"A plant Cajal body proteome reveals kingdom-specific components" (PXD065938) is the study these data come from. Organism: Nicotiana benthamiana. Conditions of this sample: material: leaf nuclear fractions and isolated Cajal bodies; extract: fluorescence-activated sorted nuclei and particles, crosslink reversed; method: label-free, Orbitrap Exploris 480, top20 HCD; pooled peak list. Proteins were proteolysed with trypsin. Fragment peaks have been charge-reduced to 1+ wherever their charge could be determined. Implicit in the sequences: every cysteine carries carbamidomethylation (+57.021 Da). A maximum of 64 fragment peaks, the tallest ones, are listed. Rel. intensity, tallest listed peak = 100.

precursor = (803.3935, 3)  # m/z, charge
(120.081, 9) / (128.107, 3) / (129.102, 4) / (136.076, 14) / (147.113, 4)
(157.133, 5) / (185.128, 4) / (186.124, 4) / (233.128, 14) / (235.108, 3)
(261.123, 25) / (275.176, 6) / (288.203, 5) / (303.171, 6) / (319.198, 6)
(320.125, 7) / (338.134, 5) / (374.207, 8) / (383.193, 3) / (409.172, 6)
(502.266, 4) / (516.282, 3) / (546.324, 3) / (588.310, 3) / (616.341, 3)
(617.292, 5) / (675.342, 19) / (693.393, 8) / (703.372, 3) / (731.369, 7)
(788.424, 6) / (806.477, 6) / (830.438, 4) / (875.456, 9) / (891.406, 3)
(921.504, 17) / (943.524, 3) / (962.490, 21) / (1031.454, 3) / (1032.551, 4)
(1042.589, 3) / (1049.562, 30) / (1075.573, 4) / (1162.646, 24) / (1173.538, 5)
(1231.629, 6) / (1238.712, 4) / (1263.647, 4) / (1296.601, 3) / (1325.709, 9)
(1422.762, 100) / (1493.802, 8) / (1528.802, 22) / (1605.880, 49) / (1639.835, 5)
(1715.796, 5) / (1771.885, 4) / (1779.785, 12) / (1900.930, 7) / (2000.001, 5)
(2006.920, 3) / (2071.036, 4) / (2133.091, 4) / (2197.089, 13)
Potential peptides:
- SSYAVEDQPTVDSFLHSLGLDK (0.90)
Calculated mass: 2407.1543 Da
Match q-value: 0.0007
Observed mass: 2407.159 Da
What each peak is: {"y14": 1528.80, "imm(Y)": 136.08, "imm(F)": 120.08, "y17": 1900.93, "b3-H2O": 320.13, "b4": 409.17, "y11": 1231.63, "y15-NH3": 1639.84, "b3": 338.13, "y18": 2000.00, "y16": 1771.89, "y1-H2O": 129.10, "y1": 147.11, "y19": 2071.04}